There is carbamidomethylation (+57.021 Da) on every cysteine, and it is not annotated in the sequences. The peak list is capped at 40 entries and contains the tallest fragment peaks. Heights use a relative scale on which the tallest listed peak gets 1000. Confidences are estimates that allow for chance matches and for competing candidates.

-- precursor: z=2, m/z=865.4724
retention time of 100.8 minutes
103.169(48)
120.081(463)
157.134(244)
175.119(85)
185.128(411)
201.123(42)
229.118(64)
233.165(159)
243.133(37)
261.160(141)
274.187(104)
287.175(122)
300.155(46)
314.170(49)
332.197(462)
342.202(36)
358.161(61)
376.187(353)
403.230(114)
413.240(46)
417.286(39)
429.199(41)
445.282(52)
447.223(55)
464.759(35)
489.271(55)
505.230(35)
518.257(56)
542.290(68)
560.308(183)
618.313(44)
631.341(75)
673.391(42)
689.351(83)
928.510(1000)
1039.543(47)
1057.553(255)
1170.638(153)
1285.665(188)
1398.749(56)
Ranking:
- AIFLDLEPTVIDEVR	99%
Mods: none; Formula: C79H128N18O25; Monoisotopic mass: 1728.9298 Da; Precursor error: +0.3 ppm; Matched intensity: 89%; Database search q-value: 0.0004; Measured neutral mass: 1728.930 Da
Assignments: y1 at 175.12 | y2 at 274.19 | y3 at 403.23 | y4 at 518.26 | y5 at 631.34 | y8 at 928.51 | y8(2+) at 464.76 | y9 at 1057.55 | y10 at 1170.64 | y11 at 1285.67 | y12 at 1398.75 | b2 at 185.13 | b3 at 332.20 | b4 at 445.28 | b5 at 560.31 | b6 at 673.39 | y9-H2O at 1039.54 | a2 at 157.13 | a4 at 417.29 | internal TV at 201.12 | internal LD at 229.12 | internal IF-CO at 233.17 | internal LE at 243.13 | internal IF at 261.16 | internal LDL at 342.20 | internal DLE at 358.16 | internal FLD at 376.19 | internal IFLD at 489.27 | immonium F at 120.08

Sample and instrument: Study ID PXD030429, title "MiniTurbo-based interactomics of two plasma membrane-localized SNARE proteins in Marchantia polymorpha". Sample organism: Marchantia polymorpha. Digestion protease: trypsin. The spectra come from Q Exactive, and fragmentation was by HCD.